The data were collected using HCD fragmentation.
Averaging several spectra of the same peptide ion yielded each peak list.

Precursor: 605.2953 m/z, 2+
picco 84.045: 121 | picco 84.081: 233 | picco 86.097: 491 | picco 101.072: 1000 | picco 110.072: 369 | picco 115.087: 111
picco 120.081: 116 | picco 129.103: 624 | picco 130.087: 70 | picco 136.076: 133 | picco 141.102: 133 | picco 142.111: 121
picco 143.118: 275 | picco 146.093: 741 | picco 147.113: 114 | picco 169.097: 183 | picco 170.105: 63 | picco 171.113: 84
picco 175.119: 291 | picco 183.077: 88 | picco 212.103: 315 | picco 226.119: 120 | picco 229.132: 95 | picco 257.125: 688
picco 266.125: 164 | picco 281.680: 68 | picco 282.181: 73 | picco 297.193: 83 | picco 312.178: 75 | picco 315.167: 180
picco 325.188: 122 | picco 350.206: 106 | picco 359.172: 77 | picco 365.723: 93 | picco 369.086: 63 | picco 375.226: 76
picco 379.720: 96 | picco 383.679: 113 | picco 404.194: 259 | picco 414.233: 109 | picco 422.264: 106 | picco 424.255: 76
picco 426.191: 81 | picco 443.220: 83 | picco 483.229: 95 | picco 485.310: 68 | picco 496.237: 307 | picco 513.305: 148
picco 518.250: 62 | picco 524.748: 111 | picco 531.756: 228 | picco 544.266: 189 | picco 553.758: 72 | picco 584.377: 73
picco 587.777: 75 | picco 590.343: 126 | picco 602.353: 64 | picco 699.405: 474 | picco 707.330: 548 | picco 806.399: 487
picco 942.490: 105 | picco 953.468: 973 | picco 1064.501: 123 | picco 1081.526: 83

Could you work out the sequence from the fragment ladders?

Precursor (2+) at m/z 605.2953: neutral mass 1208.576 Da.

With water plus a proton (19.018) as the starting point, the y ladder from the C-terminus reads:
y1 175.119: +156.101 = R
y2 312.178: +137.059 = H
y3 443.220: +131.042 = M
y4 544.266: +101.046 = T
y5 707.330: +163.064 = Y
y6 806.399: +99.069 = V
y7 953.468: +147.069 = F
y8 1081.526: +128.058 = Q
From the last y ion up to MH+: 128.06 = possibly Q, or A + G

b ladder from the N-terminus, baseline proton = 1.007:
b2 257.125: +256.118 = tentatively Q + Q
b3 404.194: +147.069 = F

Result: [128.06 Da]QFVYTMHR, incomplete where a mass is shown.

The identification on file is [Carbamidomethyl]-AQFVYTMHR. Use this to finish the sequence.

The gap of 128.06 is [Carbamidomethyl]-A, calculated 128.059.
Its calculated mass is 1208.576 Da, and the precursor gives 1208.576.

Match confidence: high, 99%
Peak identities: a1 at 101.072, y7 at 953.468, b2 at 257.125, y5 at 707.330, y6 at 806.399, H immonium at 110.072, y1 at 175.119, b3 at 404.194, y4 at 544.266, Y immonium at 136.076, y8-NH3 at 1064.501, Q-NH3 immonium at 84.045, F immonium at 120.081, a2 at 229.132, y8 at 1081.526, y3 at 443.220, y3-NH3 at 426.191, y2 at 312.178